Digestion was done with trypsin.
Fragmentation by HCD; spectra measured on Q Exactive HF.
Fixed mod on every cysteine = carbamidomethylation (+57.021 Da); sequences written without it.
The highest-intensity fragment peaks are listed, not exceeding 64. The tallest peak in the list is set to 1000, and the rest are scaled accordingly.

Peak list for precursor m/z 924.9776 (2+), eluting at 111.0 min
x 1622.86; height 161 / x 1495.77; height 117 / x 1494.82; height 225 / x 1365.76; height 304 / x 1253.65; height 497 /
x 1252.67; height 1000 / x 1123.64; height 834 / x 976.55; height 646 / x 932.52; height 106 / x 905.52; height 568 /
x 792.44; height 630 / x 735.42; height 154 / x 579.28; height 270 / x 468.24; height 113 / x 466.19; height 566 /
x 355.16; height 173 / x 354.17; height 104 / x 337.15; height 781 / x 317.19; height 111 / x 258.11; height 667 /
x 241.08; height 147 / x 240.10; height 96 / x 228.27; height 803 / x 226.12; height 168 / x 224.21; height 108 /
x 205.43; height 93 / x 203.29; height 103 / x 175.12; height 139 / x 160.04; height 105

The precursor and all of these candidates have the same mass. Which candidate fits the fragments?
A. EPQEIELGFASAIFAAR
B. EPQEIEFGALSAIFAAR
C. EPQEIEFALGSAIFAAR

Candidate C.

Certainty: very strong
Ion assignments:
175.12 y1
226.12 internal-PQ
240.10 internal-QE-H2O
258.11 internal-QE
317.19 y3
337.15 b3-H2O
355.16 b3
466.19 b4-H2O
468.24 internal-PQEI
579.28 b5-H2O
735.42 y7
792.44 y8
905.52 y9
976.55 y10
1123.64 y11
1252.67 y12
1365.76 y13
1494.82 y14
1622.86 y15